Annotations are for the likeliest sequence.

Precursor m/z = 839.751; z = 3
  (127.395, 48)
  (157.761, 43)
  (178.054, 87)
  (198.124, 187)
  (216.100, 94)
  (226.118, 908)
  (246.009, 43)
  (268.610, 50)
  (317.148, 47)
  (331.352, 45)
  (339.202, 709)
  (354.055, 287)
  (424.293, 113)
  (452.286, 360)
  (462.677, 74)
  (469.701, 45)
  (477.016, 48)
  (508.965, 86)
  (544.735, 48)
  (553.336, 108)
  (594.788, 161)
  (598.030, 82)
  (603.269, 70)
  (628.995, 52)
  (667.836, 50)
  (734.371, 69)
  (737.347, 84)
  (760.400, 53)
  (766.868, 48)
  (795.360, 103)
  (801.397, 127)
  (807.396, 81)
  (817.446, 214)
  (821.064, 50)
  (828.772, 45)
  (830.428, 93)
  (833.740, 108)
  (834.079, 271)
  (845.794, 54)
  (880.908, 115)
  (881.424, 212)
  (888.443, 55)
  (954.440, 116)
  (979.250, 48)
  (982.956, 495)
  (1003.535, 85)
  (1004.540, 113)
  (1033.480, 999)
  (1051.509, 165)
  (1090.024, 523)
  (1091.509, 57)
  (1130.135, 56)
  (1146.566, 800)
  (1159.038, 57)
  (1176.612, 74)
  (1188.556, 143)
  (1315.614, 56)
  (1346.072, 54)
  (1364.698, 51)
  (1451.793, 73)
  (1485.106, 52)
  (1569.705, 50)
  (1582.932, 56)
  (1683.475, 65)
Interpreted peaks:
m/z 760.400: y6
m/z 888.443: y7
m/z 1051.509: y8
m/z 1188.556: y9
m/z 594.788: y9²⁺
m/z 737.347: y12²⁺
m/z 880.908: y15²⁺
m/z 954.440: y16²⁺
m/z 982.956: y17²⁺
m/z 1033.480: y18²⁺
m/z 1090.024: y19²⁺
m/z 1146.566: y20²⁺
m/z 807.396: y21³⁺
m/z 226.118: b2
m/z 339.202: b3
m/z 452.286: b4
m/z 553.336: b5
m/z 198.124: a2
m/z 424.293: a4
m/z 833.740: precursor-H2O³⁺
m/z 834.079: precursor-NH3³⁺
Suggested sequence: PQLITGFSAEEGVHYQNETIQR (secure)
Modifications: none
Theoretical neutral mass: 2516.2296 Da
Intensity explained: 67%
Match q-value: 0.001
From protein: Pre-mRNA-splicing factor cwf28 (cwf28, O43031)
Organism: Schizosaccharomyces pombe
Neutral mass: 2516.231 Da

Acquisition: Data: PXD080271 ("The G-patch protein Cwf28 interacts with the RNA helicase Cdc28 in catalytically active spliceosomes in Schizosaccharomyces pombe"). Biological source: Schizosaccharomyces pombe. The study asks which proteins associate with the essential fission yeast G-patch protein Cwf28, to place it within the spliceosome. Native Cwf28-containing complexes were isolated by tandem affinity purification from a TAP-tagged strain and identified by LC-MS/MS. Two biological replicates were each measured in technical duplicate, with no control pulldown. Conditions of this sample: strain: h- cwf28-TAP::KanMX4; genotype: Cwf28 C-terminally TAP-tagged; material: tandem affinity purification eluate from cells; treatment: bait: Cwf28-TAP; medium: YE + 5S, 32 °C; extract: tandem affinity purification, tryptic digest. Proteins were digested with trypsin. Instrument used: LTQ Orbitrap Elite. Fragmentation used: HCD.